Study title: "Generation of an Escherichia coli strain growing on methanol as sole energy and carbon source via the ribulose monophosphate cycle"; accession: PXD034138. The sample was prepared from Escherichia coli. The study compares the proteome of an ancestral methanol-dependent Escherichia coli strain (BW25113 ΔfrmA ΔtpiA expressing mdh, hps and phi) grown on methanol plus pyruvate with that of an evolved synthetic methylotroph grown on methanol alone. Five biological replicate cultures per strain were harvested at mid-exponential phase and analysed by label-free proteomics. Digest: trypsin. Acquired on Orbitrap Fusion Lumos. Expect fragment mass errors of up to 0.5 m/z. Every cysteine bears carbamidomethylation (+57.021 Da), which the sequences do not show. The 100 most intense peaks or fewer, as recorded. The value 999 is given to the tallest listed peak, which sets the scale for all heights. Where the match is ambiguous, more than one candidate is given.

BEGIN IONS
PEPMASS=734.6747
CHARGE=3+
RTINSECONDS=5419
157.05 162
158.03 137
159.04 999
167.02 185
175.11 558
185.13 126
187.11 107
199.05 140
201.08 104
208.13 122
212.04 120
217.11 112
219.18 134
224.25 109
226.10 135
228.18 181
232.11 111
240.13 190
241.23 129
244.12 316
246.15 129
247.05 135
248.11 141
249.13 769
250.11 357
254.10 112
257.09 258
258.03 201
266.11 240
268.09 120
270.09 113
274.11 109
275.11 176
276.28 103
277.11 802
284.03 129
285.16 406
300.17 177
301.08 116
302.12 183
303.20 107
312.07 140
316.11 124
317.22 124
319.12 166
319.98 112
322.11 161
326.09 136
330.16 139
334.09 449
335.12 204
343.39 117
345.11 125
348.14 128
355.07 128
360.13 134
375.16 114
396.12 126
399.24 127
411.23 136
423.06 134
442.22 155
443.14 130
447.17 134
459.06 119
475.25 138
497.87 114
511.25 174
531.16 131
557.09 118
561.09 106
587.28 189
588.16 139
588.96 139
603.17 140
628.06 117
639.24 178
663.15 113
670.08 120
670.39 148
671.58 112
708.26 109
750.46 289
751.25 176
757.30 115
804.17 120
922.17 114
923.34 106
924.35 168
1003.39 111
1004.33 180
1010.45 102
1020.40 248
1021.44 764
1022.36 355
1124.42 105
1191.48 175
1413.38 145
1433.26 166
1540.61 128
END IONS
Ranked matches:
1. WCLSHHQENFLYQHFR, 99%
Formula: C101H136N30O25S; Error: +0.4 ppm; Share of listed intensity explained: 19%; Order not shown by the fragments: W1-H6
Marked peaks: immonium W (159.04); y1 (175.11); y5 (750.46); y4 (587.28); a2 (319.12); y1-H2O (157.05); y2 (322.11); b3-H2O or y3-NH3 (442.22); b10²⁺ (670.39); b7²⁺ (475.25); b6²⁺ (411.23); y3 (459.06); y8 (1124.42); y7 (1010.45)